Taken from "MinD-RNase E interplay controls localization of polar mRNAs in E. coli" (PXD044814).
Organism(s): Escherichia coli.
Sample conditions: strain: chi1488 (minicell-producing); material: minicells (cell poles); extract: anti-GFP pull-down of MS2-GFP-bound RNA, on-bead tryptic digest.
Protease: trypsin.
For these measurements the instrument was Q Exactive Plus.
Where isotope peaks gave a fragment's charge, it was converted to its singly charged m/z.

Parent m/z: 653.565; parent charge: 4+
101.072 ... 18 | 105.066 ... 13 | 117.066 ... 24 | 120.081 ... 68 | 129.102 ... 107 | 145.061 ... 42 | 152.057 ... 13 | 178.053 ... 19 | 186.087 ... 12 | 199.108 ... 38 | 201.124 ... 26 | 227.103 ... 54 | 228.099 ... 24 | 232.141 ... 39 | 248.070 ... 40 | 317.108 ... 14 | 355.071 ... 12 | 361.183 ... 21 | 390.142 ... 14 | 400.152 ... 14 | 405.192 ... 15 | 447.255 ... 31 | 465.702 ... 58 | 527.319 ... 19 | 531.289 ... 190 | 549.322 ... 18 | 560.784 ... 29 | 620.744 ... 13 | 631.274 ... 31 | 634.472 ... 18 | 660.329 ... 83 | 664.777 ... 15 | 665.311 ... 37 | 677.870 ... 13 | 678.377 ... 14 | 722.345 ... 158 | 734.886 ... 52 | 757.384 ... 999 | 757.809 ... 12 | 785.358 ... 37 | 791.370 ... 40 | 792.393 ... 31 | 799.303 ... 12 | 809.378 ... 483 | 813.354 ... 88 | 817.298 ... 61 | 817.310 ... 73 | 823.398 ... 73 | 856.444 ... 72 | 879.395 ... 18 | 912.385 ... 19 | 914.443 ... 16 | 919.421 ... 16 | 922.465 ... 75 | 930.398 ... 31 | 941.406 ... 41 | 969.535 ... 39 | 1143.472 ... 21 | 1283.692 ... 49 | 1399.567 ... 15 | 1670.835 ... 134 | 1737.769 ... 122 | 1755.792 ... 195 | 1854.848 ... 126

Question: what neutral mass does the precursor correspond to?
It is 2610.231 Da, since (m/z − 1.00728) × 4 gives that value.

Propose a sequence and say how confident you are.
{"GSSDRYFQSDNAADKLVPEGIEGR": "99%"}

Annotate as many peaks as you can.
immonium Q 101.07, a2 117.07, immonium F 120.08, b2 145.06, int(NA) 186.09, int(PE-CO) 199.11, int(PE) 227.10, y2 232.14, int(SDN) 317.11, y3 361.18, y5 531.29, y10(2+) 549.32, b11-NH3(2+) 620.74, y6 660.33, b12(2+) 664.78, y13(2+) 677.87, y13(2+) M+1 678.38, y14(2+) 734.89, y7 757.38, b14(2+) 757.81, a7 785.36, y15(2+) 792.39, b7 813.35, y8 856.44, b17-NH3(2+) 919.42, b8 941.41, y9 969.54, b10 1143.47, y12 1283.69, y16 1670.84, b16-H2O 1737.77, b16 1755.79, b17 1854.85

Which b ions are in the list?
b2, b7, b8, b10, b12, b14, b16 and b17.

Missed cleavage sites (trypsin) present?
The enzyme failed to cut after R5 and K15, giving a count of 2.